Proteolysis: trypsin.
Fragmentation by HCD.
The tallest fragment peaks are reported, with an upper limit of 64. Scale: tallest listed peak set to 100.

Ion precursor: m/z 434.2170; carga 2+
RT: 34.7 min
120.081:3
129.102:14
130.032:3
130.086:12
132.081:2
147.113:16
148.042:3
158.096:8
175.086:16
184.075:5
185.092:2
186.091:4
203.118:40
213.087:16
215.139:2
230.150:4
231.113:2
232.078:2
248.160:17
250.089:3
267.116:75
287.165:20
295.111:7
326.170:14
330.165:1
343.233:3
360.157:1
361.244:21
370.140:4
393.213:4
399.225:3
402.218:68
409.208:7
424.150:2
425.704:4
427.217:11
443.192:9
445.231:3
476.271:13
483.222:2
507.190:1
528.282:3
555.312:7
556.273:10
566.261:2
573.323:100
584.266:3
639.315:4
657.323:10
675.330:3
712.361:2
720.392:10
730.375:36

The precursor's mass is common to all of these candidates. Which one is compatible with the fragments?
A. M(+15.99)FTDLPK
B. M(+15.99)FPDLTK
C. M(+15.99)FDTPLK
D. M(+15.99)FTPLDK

Selected: B, M(+15.99)FPDLTK. Counting the matched b and y ions gives 5 for A, 9 for B, 5 for C and 5 for D.

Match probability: 99%
Fragment annotation: immonium F 120.08; y1-H2O+ 129.10; y1-NH3+ 130.09; y1+ 147.11; internal-PD-CO 185.09; internal-PD 213.09; internal-LT 215.14; y2-H2O+ 230.15; b2-CH4SO+ 231.11; y2+ 248.16; a2+ 267.12; y5++ 287.17; b2+ 295.11; internal-PDL 326.17; internal-DLT 330.17; y3-H2O+ 343.23; internal-FPD 360.16; y3+ 361.24; p-CH4SO++ 402.22; p-NH3++ 425.70; internal-PDLT 427.22; b4-CH4SO+ 443.19; y4+ 476.27; b4+ 507.19; y5-H2O+ 555.31; b5-CH4SO+ 556.27; y5+ 573.32; b6-CH4SO+ 657.32; y6+ 720.39